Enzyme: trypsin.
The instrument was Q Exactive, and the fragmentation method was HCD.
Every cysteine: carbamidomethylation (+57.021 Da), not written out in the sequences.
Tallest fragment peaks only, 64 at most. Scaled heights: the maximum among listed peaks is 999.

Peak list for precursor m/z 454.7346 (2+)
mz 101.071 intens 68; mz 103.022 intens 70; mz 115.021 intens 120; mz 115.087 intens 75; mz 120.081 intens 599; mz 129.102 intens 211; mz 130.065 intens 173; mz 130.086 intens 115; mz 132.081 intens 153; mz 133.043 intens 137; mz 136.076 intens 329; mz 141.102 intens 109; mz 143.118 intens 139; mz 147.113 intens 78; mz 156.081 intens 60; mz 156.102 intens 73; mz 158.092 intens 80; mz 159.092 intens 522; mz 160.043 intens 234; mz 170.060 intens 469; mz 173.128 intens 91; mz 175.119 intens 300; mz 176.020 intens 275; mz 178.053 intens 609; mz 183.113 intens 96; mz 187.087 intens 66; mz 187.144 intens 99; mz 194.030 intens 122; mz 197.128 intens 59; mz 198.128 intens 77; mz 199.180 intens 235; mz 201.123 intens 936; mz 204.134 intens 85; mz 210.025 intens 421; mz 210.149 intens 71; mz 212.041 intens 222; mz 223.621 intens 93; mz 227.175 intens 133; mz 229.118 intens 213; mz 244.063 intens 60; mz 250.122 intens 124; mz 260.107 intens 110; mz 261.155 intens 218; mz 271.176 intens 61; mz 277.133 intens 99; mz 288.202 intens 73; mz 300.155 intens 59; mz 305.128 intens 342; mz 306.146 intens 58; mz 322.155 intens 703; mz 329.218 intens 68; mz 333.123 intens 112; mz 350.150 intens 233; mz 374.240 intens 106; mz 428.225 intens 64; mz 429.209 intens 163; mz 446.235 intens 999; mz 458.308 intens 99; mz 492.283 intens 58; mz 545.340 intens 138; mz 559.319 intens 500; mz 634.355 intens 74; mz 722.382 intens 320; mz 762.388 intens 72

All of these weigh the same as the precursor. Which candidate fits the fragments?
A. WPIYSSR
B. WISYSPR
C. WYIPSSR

Select C (WYIPSSR).

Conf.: 95%
Ion assignments: y4 at 446.24, a2 at 322.16, imm. W at 159.09, y5 at 559.32, imm. Y at 136.08, y6 at 722.38, y1 at 175.12, b2 at 350.15, y4-NH3 at 429.21, y4++ at 223.62, y1-NH3 at 158.09, y4-H2O at 428.23